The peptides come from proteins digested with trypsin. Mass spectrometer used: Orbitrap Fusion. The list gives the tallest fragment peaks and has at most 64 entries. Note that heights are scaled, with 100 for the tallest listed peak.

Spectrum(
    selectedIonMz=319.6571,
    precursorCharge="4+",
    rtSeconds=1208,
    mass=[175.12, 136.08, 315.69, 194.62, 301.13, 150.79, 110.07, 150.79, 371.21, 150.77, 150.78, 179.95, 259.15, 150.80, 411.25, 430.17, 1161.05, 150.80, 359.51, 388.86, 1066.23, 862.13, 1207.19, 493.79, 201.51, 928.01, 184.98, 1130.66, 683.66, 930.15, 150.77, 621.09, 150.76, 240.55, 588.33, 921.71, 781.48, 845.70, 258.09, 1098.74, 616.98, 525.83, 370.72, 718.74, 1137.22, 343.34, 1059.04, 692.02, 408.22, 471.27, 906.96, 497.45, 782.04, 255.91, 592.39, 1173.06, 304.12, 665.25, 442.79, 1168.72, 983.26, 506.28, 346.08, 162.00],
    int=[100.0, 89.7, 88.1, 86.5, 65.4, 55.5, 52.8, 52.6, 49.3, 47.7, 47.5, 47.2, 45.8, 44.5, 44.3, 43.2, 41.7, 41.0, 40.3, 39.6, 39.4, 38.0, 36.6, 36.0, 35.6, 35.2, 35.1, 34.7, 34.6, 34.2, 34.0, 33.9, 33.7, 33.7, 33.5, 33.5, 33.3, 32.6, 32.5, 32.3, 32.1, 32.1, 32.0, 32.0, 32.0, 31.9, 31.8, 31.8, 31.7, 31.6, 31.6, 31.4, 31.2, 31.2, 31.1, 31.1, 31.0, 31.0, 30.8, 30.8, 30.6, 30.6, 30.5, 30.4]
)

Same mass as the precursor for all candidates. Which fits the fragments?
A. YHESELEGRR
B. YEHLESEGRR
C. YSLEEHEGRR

YHESELEGRR, choice A. Ion types: b and y; matched: 6 for A, 4 for B and 3 for C.

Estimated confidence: 99%
Assigned peaks: {"imm H": 110.07, "imm Y": 136.08, "y1": 175.12, "y3²⁺": 194.62, "y4²⁺": 259.15, "b2": 301.13, "y5²⁺": 315.69, "y3-NH3": 371.21, "b3": 430.17}